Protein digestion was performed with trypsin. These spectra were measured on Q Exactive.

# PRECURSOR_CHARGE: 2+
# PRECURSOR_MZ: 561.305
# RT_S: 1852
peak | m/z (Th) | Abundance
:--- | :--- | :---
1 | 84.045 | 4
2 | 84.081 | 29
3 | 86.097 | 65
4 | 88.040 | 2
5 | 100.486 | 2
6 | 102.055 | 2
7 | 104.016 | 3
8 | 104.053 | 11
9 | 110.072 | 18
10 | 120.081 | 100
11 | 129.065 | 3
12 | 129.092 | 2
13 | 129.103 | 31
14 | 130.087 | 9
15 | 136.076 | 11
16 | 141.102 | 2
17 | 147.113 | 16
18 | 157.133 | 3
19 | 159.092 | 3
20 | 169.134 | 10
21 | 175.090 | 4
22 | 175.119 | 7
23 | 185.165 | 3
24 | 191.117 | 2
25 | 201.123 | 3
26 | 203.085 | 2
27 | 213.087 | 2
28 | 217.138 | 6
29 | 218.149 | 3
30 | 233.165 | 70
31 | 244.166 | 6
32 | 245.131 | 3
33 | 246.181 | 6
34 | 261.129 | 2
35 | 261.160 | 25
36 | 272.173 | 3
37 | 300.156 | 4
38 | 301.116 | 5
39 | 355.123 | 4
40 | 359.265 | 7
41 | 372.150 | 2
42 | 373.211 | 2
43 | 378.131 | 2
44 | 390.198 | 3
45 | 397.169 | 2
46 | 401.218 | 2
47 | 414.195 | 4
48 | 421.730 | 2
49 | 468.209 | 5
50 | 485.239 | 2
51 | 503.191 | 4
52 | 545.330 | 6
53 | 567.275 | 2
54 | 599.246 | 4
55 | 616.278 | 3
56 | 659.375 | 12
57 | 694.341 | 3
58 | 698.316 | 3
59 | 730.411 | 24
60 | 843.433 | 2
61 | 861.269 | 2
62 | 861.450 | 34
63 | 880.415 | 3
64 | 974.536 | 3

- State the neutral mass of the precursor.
  1120.595 Da, where the mass equals 2 times (m/z − 1.00728).

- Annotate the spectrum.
  147.11 is y1 +K | 246.18 is y2 +V | 359.27 is y3 +L | 545.33 is y5 +GE | 659.38 is y6 +N | 730.41 is y7 +A | 861.45 is y8 +M | 974.54 is y9 +L | 261.16 is b2 +FL | 129.10 is y1-H2O | 130.09 is y1-NH3 | 843.43 is y8-H2O | 233.17 is a2 | 175.09 is int. MA-CO | 203.09 is int. MA | 217.14 is int. LM-CO | 245.13 is int. LM | 300.16 is int. GEL | 301.12 is int. NGE | 372.15 is int. ANGE | 84.05 is imm E-H2O | 84.08 is imm K-NH3 | 86.10 is imm L/I | 102.06 is imm E | 104.05 is imm M | 120.08 is imm F

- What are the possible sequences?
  {"FLMANGELVK": "99%"}

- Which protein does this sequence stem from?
  Rab GDP dissociation inhibitor (M513_01749, A0A085MJ42), residues 80 to 89.

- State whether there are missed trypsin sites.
  The peptide contains none.